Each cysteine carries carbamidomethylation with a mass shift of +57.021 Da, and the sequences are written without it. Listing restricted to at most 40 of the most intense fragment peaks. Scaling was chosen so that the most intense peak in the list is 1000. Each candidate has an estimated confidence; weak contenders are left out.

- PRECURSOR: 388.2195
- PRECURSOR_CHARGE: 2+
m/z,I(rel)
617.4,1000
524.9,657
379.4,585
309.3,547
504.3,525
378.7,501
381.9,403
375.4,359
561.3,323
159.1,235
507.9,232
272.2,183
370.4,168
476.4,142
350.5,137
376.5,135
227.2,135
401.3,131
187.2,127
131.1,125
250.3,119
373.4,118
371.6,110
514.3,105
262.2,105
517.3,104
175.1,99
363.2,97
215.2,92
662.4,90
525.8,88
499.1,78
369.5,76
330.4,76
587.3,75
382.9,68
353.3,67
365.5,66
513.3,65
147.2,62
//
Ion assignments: a2 (131.1), b2 (159.1), y1 (175.1), y2 (262.2), b3 (272.2), y5(2+) (309.3), y3 (375.4), parent-H2O(2+) (379.4), b4 (401.3), y4 (504.3), b5 (514.3), y5 (617.4)
Likeliest peptide: SALELSR
Reliability: 99%
Elemental formula: C32H58N10O12; Error: +1.1 ppm; Matched intensity: 48%; Backbone bonds with an ion: 5 of 6; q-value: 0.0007; Measured neutral mass: 774.424 Da; Residues the ladder does not order: S1-A2

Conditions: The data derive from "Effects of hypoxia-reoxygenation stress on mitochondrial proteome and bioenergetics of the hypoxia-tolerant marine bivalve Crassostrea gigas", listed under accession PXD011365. The sample analysed here came from Magallana gigas. Experimental condition: material: gill mitochondria; extract: phosphoprotein-enriched mitochondrial proteins. Proteolysis was carried out with trypsin. Low-resolution MS/MS; allow 0.5 m/z on fragment masses.